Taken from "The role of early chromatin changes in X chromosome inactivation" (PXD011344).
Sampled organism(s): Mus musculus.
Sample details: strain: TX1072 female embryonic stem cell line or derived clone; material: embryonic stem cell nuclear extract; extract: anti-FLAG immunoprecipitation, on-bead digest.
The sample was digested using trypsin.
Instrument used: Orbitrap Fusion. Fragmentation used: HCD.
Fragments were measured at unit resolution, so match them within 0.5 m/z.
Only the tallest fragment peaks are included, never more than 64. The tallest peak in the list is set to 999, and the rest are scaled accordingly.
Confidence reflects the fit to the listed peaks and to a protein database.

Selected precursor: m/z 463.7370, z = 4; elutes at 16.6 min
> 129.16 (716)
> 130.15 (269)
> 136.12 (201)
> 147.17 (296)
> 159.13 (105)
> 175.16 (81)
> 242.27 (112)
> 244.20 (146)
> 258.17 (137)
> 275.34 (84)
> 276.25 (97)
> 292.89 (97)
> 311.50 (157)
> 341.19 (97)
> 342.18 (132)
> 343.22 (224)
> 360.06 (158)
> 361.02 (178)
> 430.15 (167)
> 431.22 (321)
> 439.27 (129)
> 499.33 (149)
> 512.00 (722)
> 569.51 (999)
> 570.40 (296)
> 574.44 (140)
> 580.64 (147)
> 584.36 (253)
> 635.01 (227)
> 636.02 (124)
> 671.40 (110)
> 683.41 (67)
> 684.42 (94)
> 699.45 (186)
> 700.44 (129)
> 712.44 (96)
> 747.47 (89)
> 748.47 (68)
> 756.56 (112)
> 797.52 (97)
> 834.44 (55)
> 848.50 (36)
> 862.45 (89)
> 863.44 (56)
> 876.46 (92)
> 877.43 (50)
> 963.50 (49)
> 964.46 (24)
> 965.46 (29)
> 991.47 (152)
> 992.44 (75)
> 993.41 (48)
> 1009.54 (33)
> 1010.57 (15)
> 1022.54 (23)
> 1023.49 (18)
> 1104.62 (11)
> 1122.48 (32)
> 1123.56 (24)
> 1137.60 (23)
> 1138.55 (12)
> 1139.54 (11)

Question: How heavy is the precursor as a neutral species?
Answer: Take the m/z, subtract 1.00728, multiply what remains by 4, and you get 1850.919 Da.

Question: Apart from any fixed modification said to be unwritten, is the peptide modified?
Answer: No modification to report.

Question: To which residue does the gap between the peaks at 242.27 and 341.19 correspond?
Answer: The gap comes to 98.92. The residue that fits is valine (V), residue mass 99.07.

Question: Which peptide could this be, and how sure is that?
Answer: LKVNEMDGERLQYEK [0.99]

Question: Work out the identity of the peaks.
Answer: y1 = 147.17, y2 = 276.25, y3 = 439.27, y7 = 965.46, y8 = 1022.54, y8 2+ = 512.00, y9 = 1137.60, y9 2+ = 569.51, y11 2+ = 699.45, y12 2+ = 756.56, y14 3+ = 580.64, b2 = 242.27, b3 = 341.19, b5 = 584.36, b5 2+ = 292.89, y1-H2O = 129.16, y2-H2O = 258.17, y12-H2O 2+ = 747.47, Y immonium = 136.12, y8 isotope = 1023.49, y9 isotope = 1138.55

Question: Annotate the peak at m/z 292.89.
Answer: m/z 292.89 = b5 2+; the first 5 residues (LKVNE), charge 2+.